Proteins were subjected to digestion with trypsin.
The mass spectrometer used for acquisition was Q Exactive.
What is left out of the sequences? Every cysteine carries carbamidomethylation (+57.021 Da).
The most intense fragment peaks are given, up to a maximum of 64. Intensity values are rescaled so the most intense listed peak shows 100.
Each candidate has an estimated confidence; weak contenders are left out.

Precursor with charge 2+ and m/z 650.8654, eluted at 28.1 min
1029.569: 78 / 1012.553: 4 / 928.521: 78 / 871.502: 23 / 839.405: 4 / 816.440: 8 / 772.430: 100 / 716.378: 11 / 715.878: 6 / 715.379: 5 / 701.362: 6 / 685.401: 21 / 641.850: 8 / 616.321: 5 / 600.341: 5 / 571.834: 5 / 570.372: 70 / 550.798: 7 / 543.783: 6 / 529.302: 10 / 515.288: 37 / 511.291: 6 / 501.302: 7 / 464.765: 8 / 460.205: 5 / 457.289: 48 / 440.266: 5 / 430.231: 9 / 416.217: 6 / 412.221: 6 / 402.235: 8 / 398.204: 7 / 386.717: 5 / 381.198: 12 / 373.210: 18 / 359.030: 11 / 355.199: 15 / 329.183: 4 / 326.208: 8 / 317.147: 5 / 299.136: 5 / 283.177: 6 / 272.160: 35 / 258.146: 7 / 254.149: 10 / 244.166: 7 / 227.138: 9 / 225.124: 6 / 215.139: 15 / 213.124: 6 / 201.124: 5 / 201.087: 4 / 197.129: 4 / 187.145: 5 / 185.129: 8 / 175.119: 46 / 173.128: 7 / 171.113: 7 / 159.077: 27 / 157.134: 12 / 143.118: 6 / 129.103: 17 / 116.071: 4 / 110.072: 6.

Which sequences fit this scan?
- TGITGVSDLPGKR	99%

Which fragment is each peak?
- 143.118: internal GI-CO
- 159.077: b2
- 171.113: internal GI
- 175.119: y1
- 187.145: internal IT-CO
- 197.129: internal IT-H2O
- 215.139: internal IT
- 244.166: a3
- 254.149: b3-H2O
- 258.146: internal TGV
- 272.160: b3
- 283.177: internal PGK
- 329.183: internal GITG
- 355.199: b4-H2O
- 373.210: b4
- 386.717: y7^2+
- 402.235: a5
- 412.221: b5-H2O
- 430.231: b5
- 440.266: y4-NH3
- 457.289: y4
- 464.765: y9^2+
- 501.302: a6
- 511.291: b6-H2O
- 515.288: y10^2+
- 529.302: b6
- 570.372: y5
- 571.834: y11^2+
- 600.341: y12^2+
- 685.401: y6
- 772.430: y7
- 871.502: y8
- 928.521: y9
- 1012.553: y10-NH3
- 1029.569: y10

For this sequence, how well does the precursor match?
The expected m/z is 650.8646, making the error +1.2 ppm.

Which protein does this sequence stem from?
ABC transport system glutamine-binding protein (FRAAL3079, Q0RL82), residues 252 to 264.

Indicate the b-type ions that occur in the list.
b2, b3, b4, b5 and b6.